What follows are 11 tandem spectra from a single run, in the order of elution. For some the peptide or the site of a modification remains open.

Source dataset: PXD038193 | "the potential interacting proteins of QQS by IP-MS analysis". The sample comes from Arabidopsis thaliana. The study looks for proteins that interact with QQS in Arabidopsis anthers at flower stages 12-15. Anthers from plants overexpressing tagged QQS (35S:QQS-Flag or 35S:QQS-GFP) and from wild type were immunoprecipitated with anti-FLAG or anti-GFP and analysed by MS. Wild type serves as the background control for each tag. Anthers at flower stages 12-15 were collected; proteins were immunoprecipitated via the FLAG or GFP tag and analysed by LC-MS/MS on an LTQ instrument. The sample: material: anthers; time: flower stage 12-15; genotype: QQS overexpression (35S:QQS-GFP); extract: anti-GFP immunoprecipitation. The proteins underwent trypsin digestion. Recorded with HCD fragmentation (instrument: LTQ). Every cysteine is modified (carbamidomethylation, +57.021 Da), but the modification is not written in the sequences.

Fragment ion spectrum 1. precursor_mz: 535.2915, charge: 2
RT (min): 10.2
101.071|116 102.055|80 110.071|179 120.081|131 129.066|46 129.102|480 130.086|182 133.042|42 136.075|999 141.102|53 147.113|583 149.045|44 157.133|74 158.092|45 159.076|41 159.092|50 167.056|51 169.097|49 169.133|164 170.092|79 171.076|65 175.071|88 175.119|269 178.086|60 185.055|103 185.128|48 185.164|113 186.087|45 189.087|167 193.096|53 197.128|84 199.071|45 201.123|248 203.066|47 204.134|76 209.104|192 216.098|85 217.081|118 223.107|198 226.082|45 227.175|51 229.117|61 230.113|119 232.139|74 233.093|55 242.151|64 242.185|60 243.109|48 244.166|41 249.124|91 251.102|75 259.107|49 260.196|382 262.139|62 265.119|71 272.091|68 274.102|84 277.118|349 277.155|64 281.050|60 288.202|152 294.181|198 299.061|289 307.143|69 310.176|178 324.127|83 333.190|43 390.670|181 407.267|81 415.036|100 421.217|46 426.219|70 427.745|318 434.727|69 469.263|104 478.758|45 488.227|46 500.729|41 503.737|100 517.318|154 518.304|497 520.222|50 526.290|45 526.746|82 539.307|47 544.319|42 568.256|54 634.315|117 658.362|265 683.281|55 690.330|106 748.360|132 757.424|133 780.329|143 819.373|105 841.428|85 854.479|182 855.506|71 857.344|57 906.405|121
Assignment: GGTPVNQQIR
Chance of being right: 90%
Calculated mass: 1068.5676 Da
Mass error: +0.8 ppm
Matched intensity: 14%
Protein's organism: Arabidopsis thaliana
Order not fixed by the main ion series: G1-T3
Annotation:
y1+: 175.119
y2+: 288.202
y4+: 544.319
y5+: 658.362
y6+: 757.424
y7+: 854.479
y7++: 427.745
b3+: 216.098
y1-NH3+: 158.092
y8-H2O++: 469.263
precursor-H2O++: 526.290
imm Q: 101.071

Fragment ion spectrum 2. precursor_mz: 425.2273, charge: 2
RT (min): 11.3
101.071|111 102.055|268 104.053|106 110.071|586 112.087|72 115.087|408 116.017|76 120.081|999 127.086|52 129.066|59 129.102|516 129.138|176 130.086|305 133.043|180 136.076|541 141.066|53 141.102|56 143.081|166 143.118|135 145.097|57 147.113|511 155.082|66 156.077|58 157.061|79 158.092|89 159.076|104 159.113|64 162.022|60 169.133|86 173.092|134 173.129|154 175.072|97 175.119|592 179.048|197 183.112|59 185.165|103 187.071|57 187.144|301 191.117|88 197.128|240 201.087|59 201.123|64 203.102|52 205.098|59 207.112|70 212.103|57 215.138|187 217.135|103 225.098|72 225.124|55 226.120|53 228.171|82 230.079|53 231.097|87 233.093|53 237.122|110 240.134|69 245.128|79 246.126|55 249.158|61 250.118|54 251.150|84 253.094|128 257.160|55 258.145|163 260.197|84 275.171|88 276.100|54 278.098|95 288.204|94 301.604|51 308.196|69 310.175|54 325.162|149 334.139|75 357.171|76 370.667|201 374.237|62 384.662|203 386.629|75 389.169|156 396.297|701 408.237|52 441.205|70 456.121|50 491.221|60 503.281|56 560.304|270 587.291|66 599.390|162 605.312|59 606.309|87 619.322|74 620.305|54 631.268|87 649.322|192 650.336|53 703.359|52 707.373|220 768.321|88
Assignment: AAFGEVQK
Chance of being right: 99%
Calculated mass: 848.4392 Da
Mass error: +1.0 ppm
Matched intensity: 30%
Order not fixed by the main ion series: none
Annotation:
y1+: 147.113
y2+: 275.171
y3+: 374.237
y4+: 503.281
y5+: 560.304
y6+: 707.373
b2+: 143.081
y1-H2O+: 129.102
y1-NH3+: 130.086
y2-H2O+: 257.160
y2-NH3+: 258.145
a2+: 115.087
int(FGE): 334.139
imm Q: 101.071
imm E: 102.055
imm F: 120.081

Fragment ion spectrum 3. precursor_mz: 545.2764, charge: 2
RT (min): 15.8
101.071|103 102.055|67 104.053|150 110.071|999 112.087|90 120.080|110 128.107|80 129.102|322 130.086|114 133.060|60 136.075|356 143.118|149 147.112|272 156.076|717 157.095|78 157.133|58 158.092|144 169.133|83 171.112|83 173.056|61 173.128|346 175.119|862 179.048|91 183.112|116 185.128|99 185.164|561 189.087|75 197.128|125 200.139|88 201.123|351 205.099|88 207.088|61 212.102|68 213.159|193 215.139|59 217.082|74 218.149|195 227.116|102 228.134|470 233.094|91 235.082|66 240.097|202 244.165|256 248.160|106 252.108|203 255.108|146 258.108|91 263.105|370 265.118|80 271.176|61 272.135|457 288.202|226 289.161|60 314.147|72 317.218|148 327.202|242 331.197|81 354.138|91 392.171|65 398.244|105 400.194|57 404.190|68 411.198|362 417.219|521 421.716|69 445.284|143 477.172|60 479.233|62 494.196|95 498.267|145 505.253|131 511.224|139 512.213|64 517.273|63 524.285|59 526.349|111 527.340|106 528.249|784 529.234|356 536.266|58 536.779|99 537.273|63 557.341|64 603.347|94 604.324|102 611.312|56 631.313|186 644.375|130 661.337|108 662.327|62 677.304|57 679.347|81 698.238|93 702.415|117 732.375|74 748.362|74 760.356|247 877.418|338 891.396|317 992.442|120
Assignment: HNNLSLPSAH
Chance of being right: 90%
Calculated mass: 1088.5363 Da
Mass error: +1.8 ppm
Matched intensity: 17%
Order not fixed by the main ion series: H1-N2, N3-L4
Annotation:
y1+: 156.076
y2+: 227.116
y3+: 314.147
y4+: 411.198
y5+: 524.285
y6+: 611.312
b2+: 252.108
b4+: 479.233
b6+: 679.347
b2-NH3+: 235.082
b6-H2O+: 661.337
b6-NH3+: 662.327
precursor-H2O++: 536.266
imm H: 110.071

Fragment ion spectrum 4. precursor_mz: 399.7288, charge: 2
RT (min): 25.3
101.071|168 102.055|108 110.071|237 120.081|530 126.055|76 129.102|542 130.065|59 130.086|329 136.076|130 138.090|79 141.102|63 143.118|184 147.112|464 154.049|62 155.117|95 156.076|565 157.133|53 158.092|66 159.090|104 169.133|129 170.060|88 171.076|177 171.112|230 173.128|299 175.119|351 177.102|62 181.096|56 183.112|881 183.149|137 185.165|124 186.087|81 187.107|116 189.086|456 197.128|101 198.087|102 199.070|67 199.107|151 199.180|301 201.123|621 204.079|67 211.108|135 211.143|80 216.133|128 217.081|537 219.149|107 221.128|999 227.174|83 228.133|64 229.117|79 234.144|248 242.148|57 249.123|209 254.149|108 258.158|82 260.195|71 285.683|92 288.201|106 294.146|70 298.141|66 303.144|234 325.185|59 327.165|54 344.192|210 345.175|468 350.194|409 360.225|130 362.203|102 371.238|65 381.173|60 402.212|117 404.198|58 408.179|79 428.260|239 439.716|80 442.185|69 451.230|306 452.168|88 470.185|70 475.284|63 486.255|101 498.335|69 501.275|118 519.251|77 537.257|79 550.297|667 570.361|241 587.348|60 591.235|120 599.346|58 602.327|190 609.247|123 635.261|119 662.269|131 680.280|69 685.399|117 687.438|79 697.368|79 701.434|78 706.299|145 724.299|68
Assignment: VPTVVFH
Chance of being right: 85%
Calculated mass: 797.4436 Da
Mass error: -0.7 ppm
Matched intensity: 15%
Order not fixed by the main ion series: none
Annotation:
y1+: 156.076
y2+: 303.144
y3+: 402.212
y4+: 501.275
y5+: 602.327
y6++: 350.194
b2+: 197.128
a2+: 169.133
imm H: 110.071
imm F: 120.081

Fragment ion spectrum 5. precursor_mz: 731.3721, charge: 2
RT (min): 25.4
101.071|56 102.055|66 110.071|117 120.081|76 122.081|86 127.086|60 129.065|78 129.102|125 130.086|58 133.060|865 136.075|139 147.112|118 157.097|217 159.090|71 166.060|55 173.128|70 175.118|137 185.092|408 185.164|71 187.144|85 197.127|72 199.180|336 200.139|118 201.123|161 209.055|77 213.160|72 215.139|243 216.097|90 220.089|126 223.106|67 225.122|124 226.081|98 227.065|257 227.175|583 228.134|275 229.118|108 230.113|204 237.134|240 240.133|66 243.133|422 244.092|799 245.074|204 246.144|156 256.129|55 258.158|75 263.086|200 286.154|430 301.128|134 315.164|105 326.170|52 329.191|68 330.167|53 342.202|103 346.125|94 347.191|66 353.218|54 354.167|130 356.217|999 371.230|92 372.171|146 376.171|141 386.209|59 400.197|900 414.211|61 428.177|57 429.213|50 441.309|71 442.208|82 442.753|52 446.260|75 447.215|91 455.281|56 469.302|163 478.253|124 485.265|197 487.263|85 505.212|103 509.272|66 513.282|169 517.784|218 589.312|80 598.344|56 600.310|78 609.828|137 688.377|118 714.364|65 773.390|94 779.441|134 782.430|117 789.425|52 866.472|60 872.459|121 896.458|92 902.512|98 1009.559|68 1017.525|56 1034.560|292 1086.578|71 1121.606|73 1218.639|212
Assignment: DQPSPASPHVVTLN
Chance of being right: 99%
Calculated mass: 1460.7260 Da
Mass error: +2.5 ppm
Matched intensity: 28%
Order not fixed by the main ion series: D1-Q2, P3-S4, P5-A6, P8-V10
Annotation:
y1+: 133.060
y2+: 246.144
y3+: 347.191
y4+: 446.260
y7+: 779.441
y8+: 866.472
y10+: 1034.560
y10++: 517.784
y12+: 1218.639
y12++: 609.828
b2+: 244.092
b4+: 428.177
y2-H2O+: 228.134
y2-NH3+: 229.118
y3-NH3+: 330.167
y10-NH3+: 1017.525
y10-NH3++: 509.272
b2-H2O+: 226.081
b2-NH3+: 227.065
a2+: 216.097
int(SPA): 256.129
int(PASPHV): 589.312
imm Q: 101.071
imm H: 110.071

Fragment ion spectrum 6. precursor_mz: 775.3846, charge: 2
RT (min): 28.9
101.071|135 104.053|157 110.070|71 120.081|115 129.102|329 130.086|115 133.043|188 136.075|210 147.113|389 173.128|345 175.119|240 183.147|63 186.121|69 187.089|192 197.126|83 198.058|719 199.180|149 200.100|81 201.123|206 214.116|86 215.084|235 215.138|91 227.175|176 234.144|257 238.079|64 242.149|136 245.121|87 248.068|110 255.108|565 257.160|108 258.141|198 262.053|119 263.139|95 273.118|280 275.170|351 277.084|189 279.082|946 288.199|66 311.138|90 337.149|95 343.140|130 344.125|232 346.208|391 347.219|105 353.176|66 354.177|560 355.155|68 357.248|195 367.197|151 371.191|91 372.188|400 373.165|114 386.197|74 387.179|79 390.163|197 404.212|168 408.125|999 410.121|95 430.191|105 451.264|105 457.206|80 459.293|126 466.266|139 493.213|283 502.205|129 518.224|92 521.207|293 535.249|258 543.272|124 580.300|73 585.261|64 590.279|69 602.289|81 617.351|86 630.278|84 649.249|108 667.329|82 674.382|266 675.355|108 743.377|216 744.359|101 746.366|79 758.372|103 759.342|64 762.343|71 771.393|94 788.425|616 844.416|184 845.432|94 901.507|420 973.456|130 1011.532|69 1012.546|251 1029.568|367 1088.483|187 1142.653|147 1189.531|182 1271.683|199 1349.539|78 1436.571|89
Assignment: MM(+15.99)EIQINGGTIAQK
Chance of being right: 50%
Lower-ranked matches: M(+15.99)MEIQINGGTIAQK (40%)
The peaks do not settle the modification site.
Annotation (first sequence):
y1+: 147.113
y2+: 275.170
y3+: 346.208
y4+: 459.293
y7+: 674.382
y8+: 788.425
y9+: 901.507
y10+: 1029.568
y11+: 1142.653
y12+: 1271.683
b2+: 279.082
b3+: 408.125
b4+: 521.207
b6+: 762.343
y1-H2O+: 129.102
y1-NH3+: 130.086
y2-H2O+: 257.160
y2-NH3+: 258.141
y8-NH3+: 771.393
y10-NH3+: 1012.546
b2-CH4SO+: 215.084
b3-CH4SO+: 344.125
a4+: 493.213
int(EIQ): 371.191
int(M(+15.99)EIQ): 518.224
imm Q: 101.071
imm M: 104.053

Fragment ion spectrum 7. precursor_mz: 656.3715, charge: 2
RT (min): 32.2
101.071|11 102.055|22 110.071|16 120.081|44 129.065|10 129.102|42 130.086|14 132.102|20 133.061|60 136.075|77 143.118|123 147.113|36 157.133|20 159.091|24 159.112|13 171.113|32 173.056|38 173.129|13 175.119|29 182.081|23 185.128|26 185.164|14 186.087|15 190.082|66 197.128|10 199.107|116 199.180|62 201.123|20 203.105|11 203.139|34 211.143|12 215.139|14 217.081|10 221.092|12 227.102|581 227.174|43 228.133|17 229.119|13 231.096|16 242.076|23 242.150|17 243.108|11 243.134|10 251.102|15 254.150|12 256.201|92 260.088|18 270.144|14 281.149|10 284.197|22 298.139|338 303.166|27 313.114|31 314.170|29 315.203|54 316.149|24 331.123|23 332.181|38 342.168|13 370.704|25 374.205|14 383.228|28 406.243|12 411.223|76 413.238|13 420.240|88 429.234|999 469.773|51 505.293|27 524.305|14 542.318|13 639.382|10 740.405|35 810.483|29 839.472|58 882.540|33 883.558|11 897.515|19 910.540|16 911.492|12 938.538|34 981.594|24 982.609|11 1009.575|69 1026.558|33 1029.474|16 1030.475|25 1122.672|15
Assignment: RPATSLNVVALGN
Chance of being right: 70%
Annotation:
y1+: 133.061
y2+: 190.082
y3+: 303.166
y4+: 374.205
b7+: 740.405
b7++: 370.704
b8+: 839.472
b8++: 420.240
b9+: 938.538
b9++: 469.773
b10+: 1009.575
b10++: 505.293
b11+: 1122.672
y2-NH3+: 173.056
a9+: 910.540

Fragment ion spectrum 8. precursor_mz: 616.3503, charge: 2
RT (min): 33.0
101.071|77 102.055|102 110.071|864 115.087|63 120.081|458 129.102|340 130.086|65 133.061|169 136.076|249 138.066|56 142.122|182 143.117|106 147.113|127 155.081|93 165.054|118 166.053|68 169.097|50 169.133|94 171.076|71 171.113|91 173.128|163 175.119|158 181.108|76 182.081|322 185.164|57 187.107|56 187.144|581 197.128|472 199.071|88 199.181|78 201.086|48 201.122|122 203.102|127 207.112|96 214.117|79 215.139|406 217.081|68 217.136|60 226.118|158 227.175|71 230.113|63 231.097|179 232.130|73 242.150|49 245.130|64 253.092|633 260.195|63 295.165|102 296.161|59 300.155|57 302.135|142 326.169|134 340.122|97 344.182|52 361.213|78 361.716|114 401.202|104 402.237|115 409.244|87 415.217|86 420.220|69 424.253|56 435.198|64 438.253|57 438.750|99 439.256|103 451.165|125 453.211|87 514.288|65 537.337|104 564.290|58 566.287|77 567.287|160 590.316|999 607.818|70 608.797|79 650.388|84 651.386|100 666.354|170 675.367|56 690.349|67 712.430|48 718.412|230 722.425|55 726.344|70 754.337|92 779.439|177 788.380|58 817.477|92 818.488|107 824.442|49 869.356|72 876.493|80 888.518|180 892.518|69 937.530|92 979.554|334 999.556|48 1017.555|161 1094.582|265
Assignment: ITEAVKPPTLY
Chance of being right: 99%
Calculated mass: 1230.6860 Da
Mass error: +0.0 ppm
Matched intensity: 35%
Order not fixed by the main ion series: I1-T2, P7-T9
Annotation:
y1+: 182.081
y2+: 295.165
y5+: 590.316
y6+: 718.412
y7+: 817.477
y7++: 409.244
y8+: 888.518
y9+: 1017.555
b2+: 215.139
b3+: 344.182
b4+: 415.217
b5+: 514.288
b9+: 937.530
y9-H2O+: 999.556
b2-H2O+: 197.128
b3-H2O+: 326.169
b7-H2O++: 361.213
a2+: 187.144
int(PPT): 296.161
int(EAV): 300.155
int(TEA): 302.135
int(TEAV): 401.202
int(KPPT): 424.253
imm E: 102.055
imm Y: 136.076

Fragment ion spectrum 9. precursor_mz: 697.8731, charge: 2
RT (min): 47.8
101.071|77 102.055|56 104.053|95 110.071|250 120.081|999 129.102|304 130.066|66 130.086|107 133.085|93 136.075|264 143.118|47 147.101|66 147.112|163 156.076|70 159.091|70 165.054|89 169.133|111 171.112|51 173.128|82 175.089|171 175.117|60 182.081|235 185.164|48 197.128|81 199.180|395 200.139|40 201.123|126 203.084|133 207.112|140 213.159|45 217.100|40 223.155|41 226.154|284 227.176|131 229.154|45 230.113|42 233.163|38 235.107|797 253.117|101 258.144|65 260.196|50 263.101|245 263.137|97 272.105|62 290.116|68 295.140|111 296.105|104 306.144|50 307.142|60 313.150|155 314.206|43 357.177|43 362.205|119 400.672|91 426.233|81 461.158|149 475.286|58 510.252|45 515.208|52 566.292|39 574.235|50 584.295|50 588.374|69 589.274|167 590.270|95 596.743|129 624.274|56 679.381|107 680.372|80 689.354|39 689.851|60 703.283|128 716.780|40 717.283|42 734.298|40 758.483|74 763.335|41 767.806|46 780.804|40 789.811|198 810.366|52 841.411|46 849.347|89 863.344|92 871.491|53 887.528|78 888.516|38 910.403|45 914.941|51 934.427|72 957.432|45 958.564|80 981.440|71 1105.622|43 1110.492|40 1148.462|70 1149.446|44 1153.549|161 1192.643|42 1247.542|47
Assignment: MASFAEGILLSQK
Chance of being right: 98%
Calculated mass: 1393.7275 Da
Mass error: +2.9 ppm
Matched intensity: 29%
Order not fixed by the main ion series: M1-A2, G7-I8, S11-Q12
Annotation:
y1+: 147.112
y3+: 362.205
y4+: 475.286
y5+: 588.374
y7+: 758.483
y8+: 887.528
y9+: 958.564
y10+: 1105.622
y11+: 1192.643
b2+: 203.084
b3+: 290.116
y1-H2O+: 129.102
y1-NH3+: 130.086
y2-NH3+: 258.144
b3-H2O+: 272.105
a2+: 175.089
precursor-NH3++: 689.354
int(ASF): 306.144
int(LLS): 314.206
imm Q: 101.071
imm E: 102.055
imm M: 104.053
imm F: 120.081
precursor-NH3++ 13C: 689.851

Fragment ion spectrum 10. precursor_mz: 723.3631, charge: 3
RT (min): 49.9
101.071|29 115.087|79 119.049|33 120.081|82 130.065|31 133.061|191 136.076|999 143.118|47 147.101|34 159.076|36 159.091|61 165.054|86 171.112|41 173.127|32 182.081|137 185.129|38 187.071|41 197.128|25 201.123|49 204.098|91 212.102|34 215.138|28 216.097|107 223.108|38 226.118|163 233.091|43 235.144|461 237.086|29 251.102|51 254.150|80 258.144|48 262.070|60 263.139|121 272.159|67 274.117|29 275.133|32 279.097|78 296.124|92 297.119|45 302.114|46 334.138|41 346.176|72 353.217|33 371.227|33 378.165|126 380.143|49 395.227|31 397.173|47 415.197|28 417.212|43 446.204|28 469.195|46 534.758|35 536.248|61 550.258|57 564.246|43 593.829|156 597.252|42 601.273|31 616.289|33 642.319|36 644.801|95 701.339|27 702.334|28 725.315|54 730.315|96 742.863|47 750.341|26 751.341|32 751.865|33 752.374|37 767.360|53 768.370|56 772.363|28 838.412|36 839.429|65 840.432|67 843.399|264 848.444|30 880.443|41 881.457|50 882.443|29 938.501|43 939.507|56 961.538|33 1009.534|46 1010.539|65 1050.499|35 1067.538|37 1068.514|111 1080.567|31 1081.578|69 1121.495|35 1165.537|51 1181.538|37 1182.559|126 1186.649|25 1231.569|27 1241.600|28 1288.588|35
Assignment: ASAYAHELPQYGLTVGLTNY
Chance of being right: 99%
Calculated mass: 2167.0586 Da
Mass error: +4.1 ppm
Matched intensity: 38%
Order not fixed by the main ion series: A1-S2, A3-H6, P9-Q10, V15-L17
Annotation:
y1+: 182.081
y2+: 296.124
y3+: 397.173
b2+: 159.076
b6+: 601.273
b7+: 730.315
b8+: 843.399
b10+: 1068.514
b10++: 534.758
b11+: 1231.569
b11++: 616.289
b12+: 1288.588
b12++: 644.801
b13++: 701.339
b14++: 751.865
y2-NH3+: 279.097
y3-NH3+: 380.143
b3-H2O+: 212.102
b5-H2O+: 446.204
b10-H2O+: 1050.499
b14-H2O++: 742.863
int(GLT-H2O): 254.150
int(TVG): 258.144
int(GLT): 272.159
int(GLTV): 371.227
imm Q: 101.071
imm Y: 136.076
b14++ 13C: 752.374

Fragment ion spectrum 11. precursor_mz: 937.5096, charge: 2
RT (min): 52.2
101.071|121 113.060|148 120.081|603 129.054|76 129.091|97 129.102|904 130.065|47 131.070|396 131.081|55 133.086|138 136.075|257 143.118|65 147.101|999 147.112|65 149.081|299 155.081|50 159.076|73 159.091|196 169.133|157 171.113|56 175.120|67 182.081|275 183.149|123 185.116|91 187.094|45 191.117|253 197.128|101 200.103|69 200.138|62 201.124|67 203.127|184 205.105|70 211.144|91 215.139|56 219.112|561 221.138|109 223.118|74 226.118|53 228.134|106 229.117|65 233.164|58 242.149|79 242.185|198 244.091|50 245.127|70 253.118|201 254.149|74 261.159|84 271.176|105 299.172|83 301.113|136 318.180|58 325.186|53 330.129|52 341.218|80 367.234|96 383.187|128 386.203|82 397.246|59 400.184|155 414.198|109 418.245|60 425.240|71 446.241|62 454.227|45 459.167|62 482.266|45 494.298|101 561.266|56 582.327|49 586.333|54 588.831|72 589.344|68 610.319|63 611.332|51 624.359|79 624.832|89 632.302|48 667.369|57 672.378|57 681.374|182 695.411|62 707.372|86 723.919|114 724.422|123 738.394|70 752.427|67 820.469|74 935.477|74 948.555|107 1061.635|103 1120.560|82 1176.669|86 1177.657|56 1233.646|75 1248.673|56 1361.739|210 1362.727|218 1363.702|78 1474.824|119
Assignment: LKPIGDAGPVIDAGGIFAY
Chance of being right: 95%
Calculated mass: 1872.9985 Da
Mass error: +3.3 ppm
Matched intensity: 28%
Order not fixed by the main ion series: L1-K2, P3-A7, A13-G15
Annotation:
y1+: 182.081
y2+: 253.118
y3+: 400.184
b2+: 242.185
b7+: 695.411
b8+: 752.427
b9++: 425.240
b10+: 948.555
b11+: 1061.635
b12+: 1176.669
b12++: 588.831
b15+: 1361.739
b15++: 681.374
b16+: 1474.824
b15-H2O++: 672.378
int(AGP): 226.118
int(GGI): 228.134
int(GDA): 244.091
int(GPV): 254.149
int(AGGI): 299.172
int(GDAG): 301.113
int(GIF): 318.180
int(AGPV): 325.186
int(GPVI): 367.234
int(PIGDA): 454.227
imm F: 120.081
imm Y: 136.075